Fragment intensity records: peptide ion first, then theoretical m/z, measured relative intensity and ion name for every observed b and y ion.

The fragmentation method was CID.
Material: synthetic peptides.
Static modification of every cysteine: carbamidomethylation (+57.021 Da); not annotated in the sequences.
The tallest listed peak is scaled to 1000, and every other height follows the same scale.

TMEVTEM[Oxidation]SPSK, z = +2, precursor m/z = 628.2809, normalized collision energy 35
[
{233.095, 225} b2
{234.145, 26} y2
{283.136, 3} y5(2+)
{331.198, 115} y3
{347.657, 6} y6(2+)
{362.138, 361} b3
{398.181, 42} y7(2+)
{418.230, 230} y4
{461.206, 269} b4
{512.237, 108} y9(2+)
{562.254, 93} b5
{565.265, 206} y5
{577.757, 80} y10(2+)
{691.297, 48} b6
{694.308, 324} y6
{795.355, 1000} y7
{838.332, 123} b7
{894.424, 547} y8
{925.364, 76} b8
{1022.417, 12} b9
{1023.466, 875} y9
{1109.449, 34} b10
{1154.507, 1} y10
]

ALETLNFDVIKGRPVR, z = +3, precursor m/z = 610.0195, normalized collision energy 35
[
{175.119, 3} y1
{185.128, 32} b2
{186.124, 5} y3(2+)
{274.187, 8} y2
{292.685, 3} y5(2+)
{314.171, 21} b3
{356.732, 13} y6(2+)
{371.240, 15} y3
{413.275, 9} y7(2+)
{415.219, 22} b4
{462.809, 83} y8(2+)
{520.322, 53} y9(2+)
{527.341, 7} y4
{528.303, 37} b5
{584.363, 23} y5
{593.856, 67} y10(2+)
{622.848, 6} b11(2+)
{642.346, 37} b6
{650.878, 223} y11(2+)
{651.359, 202} b12(2+)
{707.420, 219} y12(2+)
{712.458, 22} y6
{729.409, 25} b13(2+)
{757.944, 551} y13(2+)
{777.936, 8} b14(2+)
{789.414, 15} b7
{822.465, 1000} y14(2+)
{825.542, 4} y7
{827.470, 22} b15(2+)
{879.007, 15} y15(2+)
{904.441, 12} b8
{924.610, 6} y8
{1003.509, 9} b9
{1116.594, 4} b10
{1186.705, 1} y10
{1244.688, 1} b11
{1300.748, 1} y11
{1301.710, 1} b12
]

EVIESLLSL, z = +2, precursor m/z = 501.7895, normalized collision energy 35
[
{219.134, 610} y2
{229.118, 157} b2
{332.218, 447} y3
{342.202, 219} b3
{445.302, 663} y4
{471.245, 138} b4
{532.334, 256} y5
{558.277, 58} b5
{661.377, 162} y6
{671.361, 638} b6
{774.461, 204} y7
{784.445, 1000} b7
{871.477, 896} b8
{873.529, 5} y8
]

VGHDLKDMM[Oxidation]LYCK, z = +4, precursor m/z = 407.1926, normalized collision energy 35
[
{147.113, 29} y1
{154.075, 2} y2(2+)
{157.097, 9} b2
{205.095, 44} b4(2+)
{217.459, 3} b6(3+)
{235.607, 33} y3(2+)
{255.801, 4} b7(3+)
{292.149, 53} y4(2+)
{294.156, 41} b3
{299.481, 40} b8(3+)
{307.143, 104} y2
{325.685, 22} b6(2+)
{348.493, 333} b9(3+)
{365.667, 43} y5(2+)
{383.198, 104} b7(2+)
{386.188, 141} b10(3+)
{431.187, 90} y6(2+)
{440.542, 58} b11(3+)
{448.718, 111} b8(2+)
{470.207, 499} y3
{490.558, 170} y11(3+)
{493.886, 33} b12(3+)
{509.565, 1000} y12(3+)
{522.236, 521} b9(2+)
{522.267, 521} b5
{552.748, 55} y8(2+)
{578.778, 164} b10(2+)
{583.291, 347} y4
{609.290, 39} y9(2+)
{650.362, 11} b6
{660.310, 24} b11(2+)
{730.326, 13} y5
{735.333, 1} y11(2+)
{740.325, 1} b12(2+)
{763.844, 1} y12(2+)
{765.389, 3} b7
{861.367, 1} y6
{976.394, 2} y7
]

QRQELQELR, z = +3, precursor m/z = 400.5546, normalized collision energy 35
[
{143.087, 1} b2(2+)
{175.119, 66} y1
{207.116, 12} b3(2+)
{209.126, 13} y3(2+)
{271.638, 100} b4(2+)
{273.156, 117} y4(2+)
{285.167, 36} b2
{288.203, 297} y2
{328.180, 550} b5(2+)
{329.698, 107} y5(2+)
{392.209, 264} b6(2+)
{413.226, 22} b3
{417.246, 599} y3
{456.730, 112} b7(2+)
{458.248, 44} y7(2+)
{513.272, 22} b8(2+)
{536.299, 33} y8(2+)
{542.268, 258} b4
{545.304, 1000} y4
{655.352, 114} b5
{658.388, 41} y5
{783.411, 6} b6
{787.431, 3} y6
{912.453, 1} b7
{915.489, 1} y7
]

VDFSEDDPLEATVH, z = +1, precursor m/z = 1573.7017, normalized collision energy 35
[
{556.273, 67} y5
{578.246, 18} b5
{669.357, 18} y6
{693.273, 31} b6
{766.409, 1000} y7
{808.300, 128} b7
{881.436, 226} y8
{905.352, 16} b8
{996.463, 85} y9
{1018.436, 75} b9
{1125.506, 24} y10
{1147.479, 242} b10
{1212.538, 16} y11
{1218.516, 117} b11
{1319.564, 67} b12
{1359.606, 264} y12
{1418.632, 95} b13
{1474.633, 18} y13
]

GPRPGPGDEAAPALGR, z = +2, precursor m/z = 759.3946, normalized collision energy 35
[
{232.140, 11} y2
{311.183, 152} b3
{345.224, 16} y3
{408.235, 6} b4
{416.262, 18} y4
{432.204, 4} b9(2+)
{450.233, 2} y9(2+)
{465.257, 24} b5
{467.723, 8} b10(2+)
{503.241, 12} b11(2+)
{513.314, 187} y5
{527.270, 61} y11(2+)
{551.767, 36} b12(2+)
{555.781, 19} y12(2+)
{562.310, 8} b6
{584.352, 89} y6
{587.286, 55} b13(2+)
{604.307, 258} y13(2+)
{619.331, 20} b7
{643.828, 43} b14(2+)
{655.389, 353} y7
{672.339, 17} b15(2+)
{682.357, 220} y14(2+)
{730.884, 40} y15(2+)
{734.358, 982} b8
{784.431, 1000} y8
{863.401, 220} b9
{899.458, 53} y9
{934.438, 65} b10
{956.480, 21} y10
{1005.475, 333} b11
{1053.532, 96} y11
{1102.528, 10} b12
{1110.554, 52} y12
{1173.565, 70} b13
{1207.607, 655} y13
{1286.649, 41} b14
{1343.670, 92} b15
{1363.708, 8} y14
]

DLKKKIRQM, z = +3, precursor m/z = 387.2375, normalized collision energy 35
[
{150.058, 37} y1
{179.110, 1} b3(2+)
{217.613, 1} y3(2+)
{229.118, 52} b2
{243.158, 12} b4(2+)
{274.155, 19} y4(2+)
{278.117, 6} y2
{307.205, 129} b5(2+)
{338.202, 228} y5(2+)
{357.213, 27} b3
{363.747, 31} b6(2+)
{402.250, 257} y6(2+)
{434.218, 81} y3
{441.798, 104} b7(2+)
{466.297, 1000} y7(2+)
{485.308, 34} b4
{505.827, 160} b8(2+)
{522.839, 90} y8(2+)
{547.302, 149} y4
{613.403, 16} b5
{675.397, 51} y5
{726.487, 2} b6
{803.492, 12} y6
{882.588, 1} b7
]

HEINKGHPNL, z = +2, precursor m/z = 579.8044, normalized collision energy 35
[
{246.145, 38} y2
{267.109, 338} b2
{269.143, 5} y5(2+)
{343.198, 674} y3
{380.193, 98} b3
{457.236, 80} b8(2+)
{480.257, 23} y4
{494.236, 35} b4
{511.275, 166} y9(2+)
{514.257, 377} b9(2+)
{537.278, 101} y5
{622.331, 93} b5
{665.373, 75} y6
{679.352, 68} b6
{779.416, 205} y7
{816.411, 1000} b7
{892.500, 589} y8
{1021.543, 116} y9
]

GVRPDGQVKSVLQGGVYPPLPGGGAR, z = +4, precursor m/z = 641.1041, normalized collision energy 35
[
{205.629, 1} b4(2+)
{209.114, 3} y5(2+)
{246.156, 1} y2
{257.640, 51} y6(2+)
{263.143, 1} b5(2+)
{291.653, 1} b6(2+)
{303.178, 3} y3
{313.179, 5} b9(3+)
{313.198, 5} b3
{314.182, 7} y7(2+)
{342.189, 3} b10(3+)
{355.683, 4} b7(2+)
{360.199, 4} y4
{375.212, 3} b11(3+)
{405.217, 5} b8(2+)
{411.235, 619} y9(2+)
{417.220, 16} y5
{469.264, 10} b9(2+)
{474.600, 6} b14(3+)
{492.767, 174} y10(2+)
{493.607, 84} b15(3+)
{514.273, 146} y6
{525.278, 12} b5
{526.630, 231} b16(3+)
{542.301, 15} y11(2+)
{562.315, 12} b11(2+)
{580.985, 107} b17(3+)
{582.299, 9} b6
{599.322, 15} y13(2+)
{613.336, 244} b18(3+)
{618.019, 24} y19(3+)
{618.857, 48} b12(2+)
{627.357, 147} y7
{645.686, 13} b19(3+)
{663.352, 9} y14(2+)
{682.886, 10} b13(2+)
{683.381, 84} b20(3+)
{711.397, 18} b14(2+)
{715.732, 15} b21(3+)
{718.055, 8} y22(3+)
{719.894, 2} y15(2+)
{724.410, 136} y8
{734.739, 12} b22(3+)
{739.907, 168} b15(2+)
{750.406, 22} y23(3+)
{769.428, 13} y16(2+)
{772.753, 9} b24(3+)
{789.442, 737} b16(2+)
{796.432, 11} b25(3+)
{802.440, 7} y24(3+)
{809.426, 11} b8
{812.944, 9} y17(2+)
{821.463, 354} y9
{835.463, 14} y25(3+)
{870.973, 1000} b17(2+)
{876.991, 11} y18(2+)
{919.500, 10} b18(2+)
{926.526, 2} y19(2+)
{937.521, 4} b9
{984.526, 25} y10
{990.555, 1} y20(2+)
{1024.553, 93} b10
{1024.568, 93} b20(2+)
{1073.094, 1} b21(2+)
{1076.579, 1} y22(2+)
{1083.595, 1} y11
{1101.605, 1} b22(2+)
{1123.622, 1} b11
{1140.616, 1} y12
{1236.706, 1} b12
{1537.849, 1} y16
]

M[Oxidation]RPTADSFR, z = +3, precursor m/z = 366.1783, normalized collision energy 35
[
{152.576, 2} b2(2+)
{161.597, 1} y2(2+)
{175.119, 22} y1
{201.102, 3} b3(2+)
{205.113, 40} y3(2+)
{251.626, 67} b4(2+)
{262.627, 102} y4(2+)
{287.144, 140} b5(2+)
{298.145, 40} y5(2+)
{304.144, 32} b2
{322.187, 130} y2
{344.658, 1000} b6(2+)
{348.669, 85} y6(2+)
{388.174, 94} b7(2+)
{397.196, 30} y7(2+)
{401.197, 3} b3
{409.219, 216} y3
{475.246, 27} y8(2+)
{502.244, 90} b4
{524.246, 234} y4
{573.281, 70} b5
{595.283, 36} y5
{688.308, 16} b6
{696.331, 2} y6
{775.340, 2} b7
{793.384, 1} y7
]

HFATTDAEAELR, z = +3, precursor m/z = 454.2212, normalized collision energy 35
[
{143.071, 3} b2(2+)
{175.119, 88} y1
{209.126, 5} y3(2+)
{229.113, 16} b4(2+)
{244.645, 68} y4(2+)
{279.637, 3} b5(2+)
{285.135, 17} b2
{288.203, 281} y2
{309.166, 101} y5(2+)
{337.151, 67} b6(2+)
{344.685, 212} y6(2+)
{356.172, 39} b3
{372.669, 360} b7(2+)
{402.198, 78} y7(2+)
{417.246, 386} y3
{437.190, 416} b8(2+)
{452.722, 1} y8(2+)
{457.219, 41} b4
{472.709, 270} b9(2+)
{488.283, 1000} y4
{503.246, 9} y9(2+)
{537.230, 336} b10(2+)
{558.267, 98} b5
{593.772, 101} b11(2+)
{612.299, 4} y11(2+)
{617.325, 310} y5
{673.294, 385} b6
{688.362, 66} y6
{744.331, 201} b7
{803.389, 12} y7
{873.374, 75} b8
{904.437, 1} y8
{944.411, 5} b9
{1073.453, 6} b10
]